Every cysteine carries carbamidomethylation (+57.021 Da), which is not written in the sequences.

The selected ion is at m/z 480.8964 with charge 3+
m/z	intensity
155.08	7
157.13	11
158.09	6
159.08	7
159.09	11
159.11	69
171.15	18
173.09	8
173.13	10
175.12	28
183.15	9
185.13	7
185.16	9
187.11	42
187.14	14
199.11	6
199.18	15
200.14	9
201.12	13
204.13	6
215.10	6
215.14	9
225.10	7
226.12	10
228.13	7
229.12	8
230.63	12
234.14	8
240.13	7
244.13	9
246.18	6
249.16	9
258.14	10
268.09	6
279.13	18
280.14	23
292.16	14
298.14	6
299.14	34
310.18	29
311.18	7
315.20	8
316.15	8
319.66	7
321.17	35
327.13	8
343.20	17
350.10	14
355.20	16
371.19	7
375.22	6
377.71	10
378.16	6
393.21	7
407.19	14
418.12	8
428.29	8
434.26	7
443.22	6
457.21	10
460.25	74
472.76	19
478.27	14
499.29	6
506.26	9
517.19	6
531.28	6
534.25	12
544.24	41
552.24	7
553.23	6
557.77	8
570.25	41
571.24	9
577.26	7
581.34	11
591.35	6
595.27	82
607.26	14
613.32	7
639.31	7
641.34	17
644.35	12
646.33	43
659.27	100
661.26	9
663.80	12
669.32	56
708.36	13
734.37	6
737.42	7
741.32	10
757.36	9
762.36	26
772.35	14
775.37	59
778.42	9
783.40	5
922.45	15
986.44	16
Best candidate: YYKDVIDSM[+15.9949]YK
Estimated probability: 99%
Mods: oxidation on M9; Chemical formula: C66H97N13O21S; Monoisotopic mass: 1439.6643 Da; Order not fixed by the main ion series: Y10-K11
Fragment assignments: y(2) = 310.18; y(3) = 457.21; y(4) = 544.24; y(5) = 659.27; y(6) = 772.35; y(8) = 986.44; y(9)++ = 557.77; y(10)++ = 639.31; b(2) = 327.13; b(4) = 570.25; b(5) = 669.32; y(2)-H2O = 292.16; y(3)-CH4SO = 393.21; y(5)-CH4SO = 595.27; y(6)-CH4SO = 708.36; y(6)-NH3++ = 378.16; y(8)-CH4SO = 922.45; b(4)-H2O = 552.24; b(4)-NH3 = 553.23; a(2) = 299.14; int. IDS-H2O = 298.14; int. IDS = 316.15; int. KDV = 343.20; int. DSM[+15.9949] = 350.10; int. YKD = 407.19; int. YKDV = 506.26

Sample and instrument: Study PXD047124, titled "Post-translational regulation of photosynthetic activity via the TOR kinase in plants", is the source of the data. Organism(s): Nicotiana benthamiana. The sample: material: leaf; treatment: biotin labelling; extract: streptavidin enrichment of biotinylated proteins. Proteolysis was carried out with trypsin. Setup: Q Exactive, HCD.